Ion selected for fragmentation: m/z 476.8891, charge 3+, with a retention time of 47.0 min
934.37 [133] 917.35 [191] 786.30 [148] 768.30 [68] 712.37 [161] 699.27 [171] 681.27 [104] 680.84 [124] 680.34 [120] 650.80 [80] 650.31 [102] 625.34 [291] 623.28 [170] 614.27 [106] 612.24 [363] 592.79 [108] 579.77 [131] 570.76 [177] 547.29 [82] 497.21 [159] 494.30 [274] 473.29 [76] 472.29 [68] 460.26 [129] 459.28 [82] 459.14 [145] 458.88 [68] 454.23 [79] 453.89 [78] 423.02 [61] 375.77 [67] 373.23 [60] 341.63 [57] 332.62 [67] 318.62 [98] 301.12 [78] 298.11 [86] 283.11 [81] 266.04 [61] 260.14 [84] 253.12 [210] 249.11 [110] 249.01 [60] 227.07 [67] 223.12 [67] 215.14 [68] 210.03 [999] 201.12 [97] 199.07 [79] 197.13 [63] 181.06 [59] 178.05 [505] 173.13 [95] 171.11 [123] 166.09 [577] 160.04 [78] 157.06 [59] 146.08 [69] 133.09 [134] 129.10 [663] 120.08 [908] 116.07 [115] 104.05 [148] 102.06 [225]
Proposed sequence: EDNRDSSMKLSF
Posterior probability: 0.99
Modifications: none
Explained intensity: 48%
Bonds covered: 7 of 11
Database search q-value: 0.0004
From protein: Chromogranin-A (CHGA, P10645)
Residues: 365-376
Fragment ions:
- a1, 102.06
- imm M, 104.05
- imm F, 120.08
- y1, 166.09
- int(LS-CO), 173.13
- int(LS), 201.12
- b2-H2O, 227.07
- b4-H2O^2, 249.11
- y2, 253.12
- int(MK), 260.14
- int(MKL), 373.23
- int(SMKL), 460.26
- y4, 494.30
- b4-H2O, 497.21
- b10-H2O^2, 579.77
- y10^2, 592.79
- b5-H2O, 612.24
- b11-H2O^2, 623.28
- y5, 625.34
- y11^2, 650.31
- b6-H2O, 699.27
- y6, 712.37
- b7-H2O, 786.30
- b8-H2O, 917.35

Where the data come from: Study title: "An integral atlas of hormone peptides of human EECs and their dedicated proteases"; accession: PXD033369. Origin (species): Homo sapiens. Sample details: genotype: wild type. Prep note: protease digestion skipped. Measurements were performed with Orbitrap Exploris 480 as the instrument.